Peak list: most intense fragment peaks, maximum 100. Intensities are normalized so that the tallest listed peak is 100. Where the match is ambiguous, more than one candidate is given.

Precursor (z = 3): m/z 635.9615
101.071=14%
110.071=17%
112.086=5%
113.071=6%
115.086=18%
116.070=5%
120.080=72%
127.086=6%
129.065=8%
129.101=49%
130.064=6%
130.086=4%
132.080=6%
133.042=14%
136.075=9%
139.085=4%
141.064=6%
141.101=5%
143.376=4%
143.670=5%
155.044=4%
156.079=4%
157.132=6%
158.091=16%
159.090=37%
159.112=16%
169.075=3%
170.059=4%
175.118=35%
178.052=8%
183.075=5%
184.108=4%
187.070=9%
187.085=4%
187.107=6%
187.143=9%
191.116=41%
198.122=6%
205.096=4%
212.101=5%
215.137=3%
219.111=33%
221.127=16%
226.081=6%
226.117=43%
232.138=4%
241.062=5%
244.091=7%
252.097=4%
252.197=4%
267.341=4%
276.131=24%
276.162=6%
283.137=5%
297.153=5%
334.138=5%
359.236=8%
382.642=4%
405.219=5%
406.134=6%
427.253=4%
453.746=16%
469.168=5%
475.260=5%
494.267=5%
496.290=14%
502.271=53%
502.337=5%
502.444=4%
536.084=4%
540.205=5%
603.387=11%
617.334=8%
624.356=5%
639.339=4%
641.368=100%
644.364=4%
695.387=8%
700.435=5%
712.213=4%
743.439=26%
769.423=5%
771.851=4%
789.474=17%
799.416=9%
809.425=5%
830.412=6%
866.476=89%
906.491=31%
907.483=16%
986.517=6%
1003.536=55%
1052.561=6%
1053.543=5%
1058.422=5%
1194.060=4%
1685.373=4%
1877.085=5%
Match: AGNENAWC(+57.02)PPNAQHALR
Assignment confidence: 0.99
PTMs: carbamidomethylation on C8
Calculated mass: 1904.8700 Da
Precursor error: -3.8 ppm
Intensity explained: 30%
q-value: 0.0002
Taxon: Streptomyces coelicolor
Precursor neutral mass: 1904.863 Da
Order not fixed by the main ion series: A1-G2, N3-C8, A15-L16
Fragment annotation: a2 101.071, Imm-H 110.071, Imm-R-NH3 112.086, b2 129.065, Imm-C(cam) 133.042, y1-NH3 158.091, Imm-W 159.090, y1 175.118, b3-NH3 226.081, int PNA 283.137, y3 359.236, y7 2+ 405.219, y8 2+ 453.746, b5-NH3 469.168, y4 496.290, y9 2+ 502.271, b6-NH3 540.205, y5 624.356, y6 695.387, y7 809.425, y8 906.491, y9-NH3 986.517, y9 1003.536

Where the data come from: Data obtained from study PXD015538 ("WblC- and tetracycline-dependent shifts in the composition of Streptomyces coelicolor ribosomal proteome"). Organism: Streptomyces coelicolor A3(2). The sample: strain: A3(2); material: 70S ribosome fraction; genotype: wild type; treatment: untreated. Proteins were cut into peptides with trypsin. The instrument was Q Exactive, and the fragmentation method was HCD.